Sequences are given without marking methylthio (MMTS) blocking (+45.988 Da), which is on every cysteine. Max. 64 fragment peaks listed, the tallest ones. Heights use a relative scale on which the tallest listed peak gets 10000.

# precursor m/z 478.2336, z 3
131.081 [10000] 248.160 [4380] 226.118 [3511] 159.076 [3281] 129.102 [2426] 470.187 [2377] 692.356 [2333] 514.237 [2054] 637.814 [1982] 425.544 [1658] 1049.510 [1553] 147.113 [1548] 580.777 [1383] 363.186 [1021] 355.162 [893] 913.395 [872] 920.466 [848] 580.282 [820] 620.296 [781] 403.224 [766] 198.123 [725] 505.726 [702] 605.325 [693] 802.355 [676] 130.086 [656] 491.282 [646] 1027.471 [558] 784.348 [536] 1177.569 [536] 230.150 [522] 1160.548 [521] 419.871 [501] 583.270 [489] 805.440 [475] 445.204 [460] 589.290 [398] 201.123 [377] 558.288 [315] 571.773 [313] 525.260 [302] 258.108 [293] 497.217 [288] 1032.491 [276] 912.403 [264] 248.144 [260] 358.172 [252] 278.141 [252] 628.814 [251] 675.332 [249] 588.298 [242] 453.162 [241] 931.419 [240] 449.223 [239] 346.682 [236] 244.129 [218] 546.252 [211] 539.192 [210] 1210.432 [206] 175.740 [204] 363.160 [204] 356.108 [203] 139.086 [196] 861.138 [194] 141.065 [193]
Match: SAPQEDISNKDTK (prob. 99%)
Modified residues: none
Formula: C58H97N17O25
Calculated monoisotopic mass: 1431.6842 Da
Error: -3.6 ppm
Backbone bonds with an ion: 12 of 12
Taxon: Marchantia polymorpha
Neutral mass: 1431.679 Da
Peptide ends: one end was not made by the enzyme
Annotation:
129.102	y1-18
130.086	y1-17
131.081	a2
141.065	b2-18
147.113	y1
159.076	b2
198.123	int(PQ-28)
201.123	int(IS)
226.118	int(PQ)
230.150	y2-18
244.129	int(KD)
248.160	y2
258.108	int(QE)
346.682	y6^2
355.162	int(PQE)
358.172	int(NKD)
363.186	y3
403.224	y7^2
425.544	y11^3
445.204	int(SNKD)
449.223	y12^3
470.187	int(PQED)
491.282	y4
525.260	y9^2
580.282	y10-18^2
580.777	y10-17^2
583.270	int(PQEDI)
588.298	y5-17
589.290	y10^2
605.325	y5
628.814	y11-18^2
637.814	y11^2
675.332	y6-17
692.356	y6
805.440	y7
920.466	y8
1032.491	y9-17
1049.510	y9
1160.548	y10-17
1177.569	y10

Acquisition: The sample comes from Marchantia polymorpha. Proteins were cut into peptides with trypsin. Instrument: Orbitrap Exploris 480 (fragmentation by HCD).